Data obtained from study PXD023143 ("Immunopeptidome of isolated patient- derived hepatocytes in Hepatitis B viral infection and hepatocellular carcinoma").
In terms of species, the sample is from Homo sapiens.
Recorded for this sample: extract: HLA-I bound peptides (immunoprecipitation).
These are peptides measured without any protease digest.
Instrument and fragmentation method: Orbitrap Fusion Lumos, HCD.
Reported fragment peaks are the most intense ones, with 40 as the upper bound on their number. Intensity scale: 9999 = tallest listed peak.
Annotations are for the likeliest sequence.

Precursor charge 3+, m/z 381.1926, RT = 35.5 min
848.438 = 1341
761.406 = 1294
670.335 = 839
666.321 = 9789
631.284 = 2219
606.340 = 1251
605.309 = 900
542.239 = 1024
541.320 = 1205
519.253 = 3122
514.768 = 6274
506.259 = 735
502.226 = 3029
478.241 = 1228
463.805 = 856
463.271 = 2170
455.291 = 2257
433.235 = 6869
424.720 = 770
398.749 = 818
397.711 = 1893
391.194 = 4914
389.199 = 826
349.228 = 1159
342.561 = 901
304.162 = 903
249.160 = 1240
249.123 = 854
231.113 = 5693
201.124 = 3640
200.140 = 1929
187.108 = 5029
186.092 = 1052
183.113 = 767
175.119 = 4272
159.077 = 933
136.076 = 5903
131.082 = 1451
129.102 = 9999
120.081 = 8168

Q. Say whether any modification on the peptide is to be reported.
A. Negative.

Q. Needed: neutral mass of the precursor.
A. 1140.556 Da, from (m/z − 1.00728) × 3.

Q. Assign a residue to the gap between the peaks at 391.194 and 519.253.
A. The gap equals 128.059 and corresponds to glutamine (Q), which has a residue mass of 128.059.

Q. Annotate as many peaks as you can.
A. [(666.321, "y5"), (120.081, "imm F"), (433.235, "y7²⁺"), (391.194, "y3"), (175.119, "y1"), (519.253, "y4"), (502.226, "y4-NH3"), (200.140, "int AK"), (397.711, "y6²⁺"), (304.162, "y2"), (605.309, "b5-H2O"), (249.123, "a2"), (389.199, "y6-NH3²⁺"), (424.720, "y7-NH3²⁺")]

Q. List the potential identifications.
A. EFAKFQSER (99%)